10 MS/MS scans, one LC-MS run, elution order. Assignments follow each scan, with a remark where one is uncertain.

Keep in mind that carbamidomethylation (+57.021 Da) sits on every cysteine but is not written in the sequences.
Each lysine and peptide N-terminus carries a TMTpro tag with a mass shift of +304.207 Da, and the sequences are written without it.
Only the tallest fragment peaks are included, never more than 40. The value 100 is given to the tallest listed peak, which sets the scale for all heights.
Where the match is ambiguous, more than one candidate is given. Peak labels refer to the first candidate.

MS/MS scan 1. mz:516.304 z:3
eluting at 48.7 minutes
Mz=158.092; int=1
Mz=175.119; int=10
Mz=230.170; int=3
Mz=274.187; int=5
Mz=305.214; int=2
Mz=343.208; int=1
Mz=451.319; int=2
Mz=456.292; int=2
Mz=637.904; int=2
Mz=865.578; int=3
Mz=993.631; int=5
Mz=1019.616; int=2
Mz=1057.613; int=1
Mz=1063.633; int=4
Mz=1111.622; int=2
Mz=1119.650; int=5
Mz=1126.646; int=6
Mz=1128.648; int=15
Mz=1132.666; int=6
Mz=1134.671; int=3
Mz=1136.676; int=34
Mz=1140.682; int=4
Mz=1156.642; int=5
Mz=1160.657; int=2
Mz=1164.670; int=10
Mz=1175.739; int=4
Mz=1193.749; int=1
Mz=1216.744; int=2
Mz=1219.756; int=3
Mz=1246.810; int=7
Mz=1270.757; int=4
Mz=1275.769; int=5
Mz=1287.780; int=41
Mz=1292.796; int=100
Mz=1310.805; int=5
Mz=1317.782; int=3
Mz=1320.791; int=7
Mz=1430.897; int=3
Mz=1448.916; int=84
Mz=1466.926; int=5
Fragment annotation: 158.092 (y1-NH3) | 175.119 (y1) | 274.187 (y2) | 305.214 (intact tag) | 343.208 (y3-H3PO4) | 456.292 (y4-H3PO4) | 637.904 (b6-H3PO4^2) | 865.578 (b2) | 993.631 (b3) | 1175.739 (b5-H3PO4)
Hits:
* QKQIS(ph)VR: 90%
Modified residues: phosphorylation on S5 | Formula: C52[13C]14H118N15[15N]4O20P | Monoisotopic mass: 1545.8889 Da | Observed mass: 1545.890 Da

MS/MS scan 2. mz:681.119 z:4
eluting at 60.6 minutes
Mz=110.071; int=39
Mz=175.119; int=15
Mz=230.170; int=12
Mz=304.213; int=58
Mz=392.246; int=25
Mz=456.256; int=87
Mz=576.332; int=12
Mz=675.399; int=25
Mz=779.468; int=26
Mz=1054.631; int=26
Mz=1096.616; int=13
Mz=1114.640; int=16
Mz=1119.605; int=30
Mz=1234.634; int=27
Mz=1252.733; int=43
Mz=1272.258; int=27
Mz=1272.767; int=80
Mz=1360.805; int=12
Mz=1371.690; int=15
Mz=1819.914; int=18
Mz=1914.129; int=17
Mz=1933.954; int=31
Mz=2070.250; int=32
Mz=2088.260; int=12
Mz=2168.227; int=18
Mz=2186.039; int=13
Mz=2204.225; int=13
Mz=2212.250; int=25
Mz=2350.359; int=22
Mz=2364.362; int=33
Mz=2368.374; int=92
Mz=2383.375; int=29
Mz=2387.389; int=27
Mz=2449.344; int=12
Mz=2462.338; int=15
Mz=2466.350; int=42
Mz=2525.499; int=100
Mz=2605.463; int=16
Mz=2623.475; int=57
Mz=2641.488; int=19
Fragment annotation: 175.119 (y1) | 392.246 (b1) | 456.256 (y4) | 576.332 (b3) | 675.399 (b4) | 1054.631 (y7-H3PO4) | 1252.733 (y9-H3PO4) | 2168.227 (b12-H3PO4) | 2449.344 (b15-H3PO4)
Hits:
* SPSVPKS(ph)PTPKS(ph)PPSR: 85%
Modified residues: phosphorylation on S7 and phosphorylation on S12 | Formula: C96[13C]21H198N24[15N]6O38P2 | Monoisotopic mass: 2720.4485 Da | Observed mass: 2720.447 Da

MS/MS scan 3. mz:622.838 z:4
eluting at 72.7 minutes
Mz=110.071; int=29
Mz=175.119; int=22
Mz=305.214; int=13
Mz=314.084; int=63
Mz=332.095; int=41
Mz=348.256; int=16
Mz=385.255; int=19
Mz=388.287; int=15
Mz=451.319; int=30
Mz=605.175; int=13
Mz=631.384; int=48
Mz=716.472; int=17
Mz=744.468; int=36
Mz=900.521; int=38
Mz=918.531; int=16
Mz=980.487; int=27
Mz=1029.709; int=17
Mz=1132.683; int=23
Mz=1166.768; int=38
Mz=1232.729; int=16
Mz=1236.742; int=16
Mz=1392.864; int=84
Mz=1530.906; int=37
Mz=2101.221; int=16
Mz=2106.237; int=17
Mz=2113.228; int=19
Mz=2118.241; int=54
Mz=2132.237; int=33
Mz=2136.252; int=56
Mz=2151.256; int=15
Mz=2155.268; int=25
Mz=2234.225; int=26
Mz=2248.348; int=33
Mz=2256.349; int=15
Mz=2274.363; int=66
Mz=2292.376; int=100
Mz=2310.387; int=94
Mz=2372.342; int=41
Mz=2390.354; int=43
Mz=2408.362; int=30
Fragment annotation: 110.071 (immonium H) | 175.119 (y1) | 305.214 (intact tag) | 385.255 (y3) | 631.384 (b3-H3PO4) | 744.468 (b4-H3PO4) | 1029.709 (y6) | 1166.768 (y7) | 1392.864 (y9)
Hits:
* RTS(ph)ISS(ph)PEHLVKPLR: 45%
* RTSIS(ph)S(ph)PEHLVKPLR: 25%
* RT(ph)SISS(ph)PEHLVKPLR: 20%
* RTS(ph)IS(ph)SPEHLVKPLR: 5%
Observed mass: 2487.323 Da

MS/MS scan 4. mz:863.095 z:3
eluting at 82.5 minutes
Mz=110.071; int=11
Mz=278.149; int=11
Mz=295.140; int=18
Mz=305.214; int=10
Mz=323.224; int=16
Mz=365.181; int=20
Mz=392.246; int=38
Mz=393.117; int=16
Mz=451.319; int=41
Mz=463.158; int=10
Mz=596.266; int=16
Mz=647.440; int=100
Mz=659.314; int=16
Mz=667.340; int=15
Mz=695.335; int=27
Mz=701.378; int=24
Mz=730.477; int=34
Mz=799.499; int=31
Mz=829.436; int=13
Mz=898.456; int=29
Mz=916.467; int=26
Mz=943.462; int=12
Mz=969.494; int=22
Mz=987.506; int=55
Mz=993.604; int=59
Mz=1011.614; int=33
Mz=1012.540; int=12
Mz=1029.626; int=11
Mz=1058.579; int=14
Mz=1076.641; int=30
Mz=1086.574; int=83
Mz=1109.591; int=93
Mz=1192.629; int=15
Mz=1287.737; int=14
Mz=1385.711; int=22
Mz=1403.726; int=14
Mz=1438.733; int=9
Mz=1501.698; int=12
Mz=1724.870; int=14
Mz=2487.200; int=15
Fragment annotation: 305.214 (intact tag) | 392.246 (b1) | 393.117 (int. PNT(ph)) | 451.319 (y1) | 463.158 (int. T(ph)PPS) | 596.266 (int. PPDQSA) | 647.440 (y3) | 701.378 (b4) | 730.477 (y4-H3PO4) | 829.436 (b5) | 898.456 (b6-H2O) | 916.467 (b6) | 969.494 (b7-H2O) | 987.506 (b7) | 1011.614 (y7-H3PO4) | 1012.540 (y6) | 1058.579 (a8) | 1086.574 (b8) | 1109.591 (y7) | 1192.629 (y8-H3PO4) | 1403.726 (y10-H3PO4) | 1501.698 (y10)
Hits:
* SPPDQSAVPNT(ph)PPST(ph)PVK: 95%
Modified residues: phosphorylation on T11 and phosphorylation on T15 | Formula: C95[13C]14H179N23[15N]4O40P2 | Monoisotopic mass: 2586.2629 Da | Observed mass: 2586.263 Da

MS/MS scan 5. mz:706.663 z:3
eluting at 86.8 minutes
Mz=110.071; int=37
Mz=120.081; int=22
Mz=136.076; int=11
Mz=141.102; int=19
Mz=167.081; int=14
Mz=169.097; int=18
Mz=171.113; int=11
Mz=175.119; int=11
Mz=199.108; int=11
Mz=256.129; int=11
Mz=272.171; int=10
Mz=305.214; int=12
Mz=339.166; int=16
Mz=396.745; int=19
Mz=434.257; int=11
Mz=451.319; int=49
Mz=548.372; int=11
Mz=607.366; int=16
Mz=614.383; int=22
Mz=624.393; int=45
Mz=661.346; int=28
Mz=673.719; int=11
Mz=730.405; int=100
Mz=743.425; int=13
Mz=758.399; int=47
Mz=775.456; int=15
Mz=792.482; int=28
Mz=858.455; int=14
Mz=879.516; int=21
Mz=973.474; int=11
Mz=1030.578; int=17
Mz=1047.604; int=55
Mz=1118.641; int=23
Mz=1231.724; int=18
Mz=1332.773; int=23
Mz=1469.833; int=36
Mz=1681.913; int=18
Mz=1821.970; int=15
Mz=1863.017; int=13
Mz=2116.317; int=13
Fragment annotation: 120.081 (immonium F) | 136.076 (immonium Y) | 305.214 (intact tag) | 434.257 (b1) | 451.319 (y1) | 614.383 (y2) | 661.346 (b4-H3PO4) | 743.425 (y3) | 758.399 (b5-H3PO4) | 858.455 (y4)
Hits:
* ETGS(ph)PPCFDEYK: 90%
* ET(ph)GSPPCFDEYK: 5%
Modified residues: phosphorylation on S4 | Formula: C78[13C]14H139N16[15N]4O32PS | Monoisotopic mass: 2116.9674 Da | Observed mass: 2116.967 Da

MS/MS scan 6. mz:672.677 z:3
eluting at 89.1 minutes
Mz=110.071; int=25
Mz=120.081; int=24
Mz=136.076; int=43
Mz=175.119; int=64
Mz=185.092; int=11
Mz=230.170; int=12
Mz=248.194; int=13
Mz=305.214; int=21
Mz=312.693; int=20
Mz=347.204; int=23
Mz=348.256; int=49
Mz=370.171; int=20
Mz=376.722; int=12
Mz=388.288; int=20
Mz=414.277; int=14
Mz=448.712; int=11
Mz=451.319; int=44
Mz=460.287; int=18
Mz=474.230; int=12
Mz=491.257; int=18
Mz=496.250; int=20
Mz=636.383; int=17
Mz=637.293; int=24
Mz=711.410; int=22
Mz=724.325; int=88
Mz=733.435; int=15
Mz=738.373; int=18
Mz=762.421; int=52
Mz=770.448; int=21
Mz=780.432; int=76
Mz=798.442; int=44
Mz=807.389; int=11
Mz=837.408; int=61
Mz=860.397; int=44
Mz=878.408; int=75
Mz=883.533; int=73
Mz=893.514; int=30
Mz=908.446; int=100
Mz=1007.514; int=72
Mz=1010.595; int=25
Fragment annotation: 110.071 (immonium H) | 136.076 (immonium Y) | 175.119 (y1) | 185.092 (int. SP) | 305.214 (intact tag) | 312.693 (b3-H3PO4^2) | 370.171 (y3-NH3) | 414.277 (a1) | 448.712 (b5^2) | 474.230 (y4) | 496.250 (b6-H2O^2) | 637.293 (y5) | 711.410 (b4-H3PO4) | 724.325 (y6) | 798.442 (b5-H3PO4) | 837.408 (y7) | 878.408 (b5-H2O) | 908.446 (y8) | 1007.514 (y9) | 1010.595 (b7-H3PO4)
Hits:
* HLS(ph)SSIVAISYSPDR: 95%
Modified residues: phosphorylation on S3 | Formula: C79[13C]7H140N21[15N]2O30P | Monoisotopic mass: 2015.0050 Da | Observed mass: 2015.009 Da

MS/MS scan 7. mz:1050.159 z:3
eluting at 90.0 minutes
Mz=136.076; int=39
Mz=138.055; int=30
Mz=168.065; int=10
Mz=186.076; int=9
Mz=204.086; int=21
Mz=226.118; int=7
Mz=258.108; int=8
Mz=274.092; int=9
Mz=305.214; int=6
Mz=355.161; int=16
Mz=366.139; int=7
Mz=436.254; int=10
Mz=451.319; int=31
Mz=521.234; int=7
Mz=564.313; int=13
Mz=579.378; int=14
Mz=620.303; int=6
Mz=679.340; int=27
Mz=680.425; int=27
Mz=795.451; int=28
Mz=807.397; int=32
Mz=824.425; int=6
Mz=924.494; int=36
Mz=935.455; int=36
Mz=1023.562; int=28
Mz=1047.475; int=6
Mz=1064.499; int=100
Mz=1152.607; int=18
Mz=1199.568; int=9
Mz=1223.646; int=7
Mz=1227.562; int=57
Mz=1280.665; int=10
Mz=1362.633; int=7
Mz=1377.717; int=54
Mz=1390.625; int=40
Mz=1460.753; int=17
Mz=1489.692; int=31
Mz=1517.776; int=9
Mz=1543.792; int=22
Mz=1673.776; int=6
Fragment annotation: 136.076 (immonium Y) | 226.118 (int. PGA) | 258.108 (int. QE) | 305.214 (intact tag) | 355.161 (int. PGAE) | 436.254 (b1) | 451.319 (y1) | 564.313 (b2) | 579.378 (y2) | 679.340 (b3) | 680.425 (y3) | 795.451 (y4) | 807.397 (b4) | 924.494 (y5) | 935.455 (b5) | 1023.562 (y6) | 1047.475 (b6-NH3) | 1064.499 (b6) | 1152.607 (y7) | 1199.568 (a7) | 1223.646 (y8) | 1227.562 (b7) | 1280.665 (y9) | 1362.633 (a8) | 1377.717 (y10) | 1390.625 (b8) | 1460.753 (y11-H3PO4) | 1489.692 (b9) | 1673.776 (b11-H3PO4)
Hits:
* MQDQQEYYVTT(ph)PGAEVEDTQK: 90%
* MQDQQEYYVT(ph)TPGAEVEDTQK: 5%
Modified residues: phosphorylation on T11 | Formula: C120[13C]14H209N28[15N]4O50PS | Monoisotopic mass: 3147.4605 Da | Observed mass: 3147.455 Da

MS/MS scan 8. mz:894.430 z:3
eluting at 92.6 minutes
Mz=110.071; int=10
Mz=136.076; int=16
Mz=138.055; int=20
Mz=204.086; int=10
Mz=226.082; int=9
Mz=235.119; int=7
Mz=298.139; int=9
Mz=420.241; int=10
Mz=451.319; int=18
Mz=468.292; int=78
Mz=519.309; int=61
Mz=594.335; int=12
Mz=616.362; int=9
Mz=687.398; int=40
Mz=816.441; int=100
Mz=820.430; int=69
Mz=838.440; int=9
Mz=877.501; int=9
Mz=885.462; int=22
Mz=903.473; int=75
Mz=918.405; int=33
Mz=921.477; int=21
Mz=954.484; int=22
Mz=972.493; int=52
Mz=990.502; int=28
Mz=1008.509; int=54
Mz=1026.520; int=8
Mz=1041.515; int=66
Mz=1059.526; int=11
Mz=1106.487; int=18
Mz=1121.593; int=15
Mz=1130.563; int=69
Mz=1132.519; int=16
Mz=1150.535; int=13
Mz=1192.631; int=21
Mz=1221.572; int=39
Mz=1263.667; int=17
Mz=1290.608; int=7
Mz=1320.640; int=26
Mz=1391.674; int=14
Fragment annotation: 298.139 (int. PAE) | 420.241 (b1) | 468.292 (y4) | 519.309 (b2) | 594.335 (y6-H3PO4) | 616.362 (b3) | 687.398 (b4) | 816.441 (b5) | 820.430 (y8-H3PO4) | 885.462 (b6-H2O) | 903.473 (b6) | 918.405 (y8) | 921.477 (y9-H3PO4) | 972.493 (b7-H2O) | 990.502 (b7) | 1008.509 (y10-H3PO4) | 1106.487 (y10) | 1121.593 (y11-H3PO4) | 1132.519 (b8-H2O) | 1150.535 (b8) | 1192.631 (y12-H3PO4) | 1221.572 (b9) | 1263.667 (y13-H3PO4) | 1290.608 (y12) | 1320.640 (b10) | 1391.674 (b11)
Hits:
* DVPAESSCAVAAISTPEGS(ph)PPVR: 99%
Modified residues: phosphorylation on S19 | Formula: C104[13C]7H183N28[15N]2O42PS | Monoisotopic mass: 2680.2740 Da | Observed mass: 2680.268 Da

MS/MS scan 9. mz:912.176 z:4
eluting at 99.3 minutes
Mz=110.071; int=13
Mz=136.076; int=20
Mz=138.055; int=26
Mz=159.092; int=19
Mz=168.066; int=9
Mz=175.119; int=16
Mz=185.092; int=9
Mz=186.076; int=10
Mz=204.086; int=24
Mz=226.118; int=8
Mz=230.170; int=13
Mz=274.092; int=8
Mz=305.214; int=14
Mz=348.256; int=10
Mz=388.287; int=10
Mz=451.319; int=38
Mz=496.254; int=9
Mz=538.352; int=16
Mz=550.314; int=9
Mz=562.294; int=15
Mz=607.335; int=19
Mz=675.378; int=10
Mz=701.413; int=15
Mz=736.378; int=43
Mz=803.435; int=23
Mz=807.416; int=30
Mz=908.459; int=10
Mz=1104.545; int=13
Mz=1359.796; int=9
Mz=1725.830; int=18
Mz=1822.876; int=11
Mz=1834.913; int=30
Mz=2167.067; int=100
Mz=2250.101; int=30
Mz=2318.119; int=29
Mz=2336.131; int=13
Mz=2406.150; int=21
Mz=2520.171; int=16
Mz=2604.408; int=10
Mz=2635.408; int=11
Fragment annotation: 159.092 (immonium W) | 175.119 (y1) | 185.092 (int. PS) | 305.214 (intact tag) | 550.314 (b3) | 562.294 (y5) | 607.335 (b4) | 675.378 (y6) | 736.378 (b5) | 803.435 (y7) | 807.416 (b6) | 908.459 (b7) | 1104.545 (y9) | 1725.830 (y15) | 1822.876 (b16-H3PO4) | 2167.067 (y19) | 2250.101 (y20-H2O)
Hits:
* GTSGEATT(ph)DSSTPSTRPPPGSWWDQLTQASR: 45%
* GTSGEATTDSST(ph)PSTRPPPGSWWDQLTQASR: 20%
* GTSGEATTDS(ph)STPSTRPPPGSWWDQLTQASR: 10%
* GTSGEATTDSS(ph)TPSTRPPPGSWWDQLTQASR: 10%
Observed mass: 3644.675 Da

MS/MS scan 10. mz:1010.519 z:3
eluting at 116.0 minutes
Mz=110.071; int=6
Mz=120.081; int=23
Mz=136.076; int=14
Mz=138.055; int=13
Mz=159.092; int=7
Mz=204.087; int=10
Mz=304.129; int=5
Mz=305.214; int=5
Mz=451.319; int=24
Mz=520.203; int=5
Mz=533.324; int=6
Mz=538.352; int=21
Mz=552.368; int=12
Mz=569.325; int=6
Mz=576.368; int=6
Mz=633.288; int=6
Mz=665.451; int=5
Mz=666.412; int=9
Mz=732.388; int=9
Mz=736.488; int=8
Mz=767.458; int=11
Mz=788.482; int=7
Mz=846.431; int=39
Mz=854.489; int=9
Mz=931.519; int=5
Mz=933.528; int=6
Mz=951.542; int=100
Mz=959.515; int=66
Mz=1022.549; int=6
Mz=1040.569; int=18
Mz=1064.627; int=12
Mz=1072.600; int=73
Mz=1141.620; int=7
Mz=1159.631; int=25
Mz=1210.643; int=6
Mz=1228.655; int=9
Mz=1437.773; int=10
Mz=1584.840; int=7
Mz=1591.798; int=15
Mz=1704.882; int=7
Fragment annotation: 120.081 (immonium F) | 136.076 (immonium Y) | 305.214 (intact tag) | 451.319 (y1) | 538.352 (y2) | 569.325 (b2) | 666.412 (y3) | 732.388 (b3) | 767.458 (y4) | 846.431 (b4) | 854.489 (y5) | 931.519 (a5) | 933.528 (y6-H2O) | 951.542 (y6) | 959.515 (b5) | 1064.627 (y7) | 1072.600 (b6) | 1141.620 (b7-H2O) | 1159.631 (b7) | 1228.655 (b8-H2O) | 1591.798 (b11-H3PO4) | 1704.882 (b12-H3PO4)
Hits:
* TYYNLISSFS(ph)ELYLPSTQSK: 60%
* TYYNLISS(ph)FSELYLPSTQSK: 35%
Observed mass: 3028.535 Da

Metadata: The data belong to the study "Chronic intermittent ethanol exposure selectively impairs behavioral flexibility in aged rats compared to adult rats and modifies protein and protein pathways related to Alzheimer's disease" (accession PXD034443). Derived from Rattus norvegicus. Sample details: material: hippocampus; time: aged (70 weeks old at start); extract: phosphopeptide enrichment; tmt mix: ethanol gavage and water gavage rats; fraction: 4. Digestion was done with trypsin. For these measurements the instrument was Q Exactive HF.